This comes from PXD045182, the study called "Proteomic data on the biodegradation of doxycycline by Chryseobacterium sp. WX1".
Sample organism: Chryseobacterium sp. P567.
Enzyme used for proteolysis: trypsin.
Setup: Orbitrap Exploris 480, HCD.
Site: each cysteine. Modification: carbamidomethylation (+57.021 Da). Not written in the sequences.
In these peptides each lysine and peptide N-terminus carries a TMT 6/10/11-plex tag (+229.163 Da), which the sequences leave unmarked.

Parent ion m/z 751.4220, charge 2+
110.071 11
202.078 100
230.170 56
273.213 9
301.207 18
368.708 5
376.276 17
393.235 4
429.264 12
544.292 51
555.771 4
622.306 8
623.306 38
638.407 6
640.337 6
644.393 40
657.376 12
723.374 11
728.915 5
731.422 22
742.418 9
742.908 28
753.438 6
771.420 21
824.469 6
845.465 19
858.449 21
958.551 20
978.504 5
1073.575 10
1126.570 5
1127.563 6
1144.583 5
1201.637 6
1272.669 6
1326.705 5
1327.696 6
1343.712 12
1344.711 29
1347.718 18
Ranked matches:
  AQDINSPGNK: 0.99
Mods: only the fixed ones
Matched intensity: 56%
Cleavages seen: 7 of 9
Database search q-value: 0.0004
Neutral mass: 1500.829 Da
Residues the ladder does not order: P7-N9
What each peak is: whole tag (230.170); a1 (273.213); b1 (301.207); y1 (376.276); b2 (429.264); b3 (544.292); y4 (644.393); b4 (657.376); y5 (731.422); parent-H2O++ (742.418); parent-NH3++ (742.908); b5 (771.420); y6 (845.465); b6 (858.449); y7 (958.551); y8 (1073.575); b9 (1126.570); y9 (1201.637)